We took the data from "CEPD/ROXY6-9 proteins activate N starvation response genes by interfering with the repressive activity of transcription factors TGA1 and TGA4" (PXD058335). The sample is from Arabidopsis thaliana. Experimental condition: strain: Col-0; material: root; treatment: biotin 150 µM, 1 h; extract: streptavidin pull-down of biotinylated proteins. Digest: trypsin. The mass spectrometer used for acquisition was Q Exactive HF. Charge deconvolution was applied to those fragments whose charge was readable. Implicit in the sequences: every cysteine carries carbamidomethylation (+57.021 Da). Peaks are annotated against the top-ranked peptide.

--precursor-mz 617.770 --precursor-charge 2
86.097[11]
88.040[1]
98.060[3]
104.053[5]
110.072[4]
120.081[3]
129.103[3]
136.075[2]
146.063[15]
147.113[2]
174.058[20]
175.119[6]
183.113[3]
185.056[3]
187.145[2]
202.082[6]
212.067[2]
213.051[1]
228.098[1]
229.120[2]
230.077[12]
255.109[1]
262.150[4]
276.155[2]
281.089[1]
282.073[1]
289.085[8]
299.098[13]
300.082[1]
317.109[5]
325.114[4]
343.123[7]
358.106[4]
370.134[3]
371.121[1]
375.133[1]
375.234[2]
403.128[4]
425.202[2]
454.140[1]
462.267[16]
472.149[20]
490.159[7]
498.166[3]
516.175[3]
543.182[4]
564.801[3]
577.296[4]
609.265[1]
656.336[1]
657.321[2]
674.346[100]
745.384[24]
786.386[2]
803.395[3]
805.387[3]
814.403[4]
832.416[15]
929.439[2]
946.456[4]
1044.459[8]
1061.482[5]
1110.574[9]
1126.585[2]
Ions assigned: 86.10 Imm-L/I, 88.04 Imm-D, 104.05 Imm-M, 146.06 a1, 174.06 b1, 175.12 y1, 202.08 internal-NS, 230.08 internal-DN, 262.15 y2, 289.09 b2, 299.10 internal-DNS-H2O, 317.11 internal-DNS, 375.13 a3, 375.23 y3, 403.13 b3, 462.27 y4, 472.15 b4-H2O, 490.16 b4, 543.18 b5-H2O, 577.30 y5, 656.34 y6-H2O, 657.32 y6-NH3, 674.35 y6, 745.38 y7, 814.40 y8-H2O, 832.42 y8, 929.44 y9-NH3, 946.46 y9, 1044.46 y10-NH3, 1061.48 y10
Proposed peptides:
#1 (+42.01)-MDNSAPDSLSR (almost certain, 99%)
Mods: acetylation on the N-terminus | Formula: C48H79N15O21S | Monoisotopic mass: 1233.5296 Da | Share of listed intensity explained: 79% | Bond coverage: 10 of 10 | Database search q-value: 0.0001 | Neutral mass: 1233.525 Da